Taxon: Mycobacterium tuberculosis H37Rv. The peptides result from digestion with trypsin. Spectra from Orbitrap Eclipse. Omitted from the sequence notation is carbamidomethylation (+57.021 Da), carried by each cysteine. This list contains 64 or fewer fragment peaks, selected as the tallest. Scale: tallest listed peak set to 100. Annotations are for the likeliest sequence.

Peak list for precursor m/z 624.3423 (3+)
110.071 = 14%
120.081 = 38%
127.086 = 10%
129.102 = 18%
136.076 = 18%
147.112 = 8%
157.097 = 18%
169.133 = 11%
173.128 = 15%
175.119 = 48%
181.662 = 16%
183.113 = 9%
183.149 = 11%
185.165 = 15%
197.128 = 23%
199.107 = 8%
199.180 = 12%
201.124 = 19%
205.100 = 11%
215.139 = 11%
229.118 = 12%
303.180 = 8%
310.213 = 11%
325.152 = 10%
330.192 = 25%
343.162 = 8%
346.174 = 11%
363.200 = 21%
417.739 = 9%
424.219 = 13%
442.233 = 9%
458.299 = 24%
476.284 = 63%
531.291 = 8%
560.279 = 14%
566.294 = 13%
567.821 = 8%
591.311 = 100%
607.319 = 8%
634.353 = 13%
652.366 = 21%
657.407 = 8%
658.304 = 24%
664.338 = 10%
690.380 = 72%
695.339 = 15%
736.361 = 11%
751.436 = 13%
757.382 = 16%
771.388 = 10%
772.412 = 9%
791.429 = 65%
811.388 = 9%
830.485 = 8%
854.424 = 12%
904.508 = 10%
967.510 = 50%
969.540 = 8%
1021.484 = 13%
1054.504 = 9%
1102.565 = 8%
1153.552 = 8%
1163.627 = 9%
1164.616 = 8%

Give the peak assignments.
y1 175.119
y3 363.200
y4 476.284
y5 591.311
y6 690.380
y7 791.429
y8 904.508
b2 197.128
b3 310.213
b7 652.366
b8 751.436
b10 967.510
y3-NH3 346.174
y10-H2O 1102.565
b7-H2O 634.353
b12-H2O 1163.627
a2 169.133
VT-CO internal 173.128
VT-H2O internal 183.113
PT internal 199.107
VT internal 201.124
LT internal 215.139
DL internal 229.118
PTGS internal 343.162
PTGSV internal 442.233

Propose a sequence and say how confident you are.
VPIPTGSVTDLTVDLSTR
P(correct): 0.99

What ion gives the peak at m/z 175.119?
The signal at m/z 175.119 is annotated y1: the last residue (R), charge 1+.

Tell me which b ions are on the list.
b2, b3, b7, b8 and b10.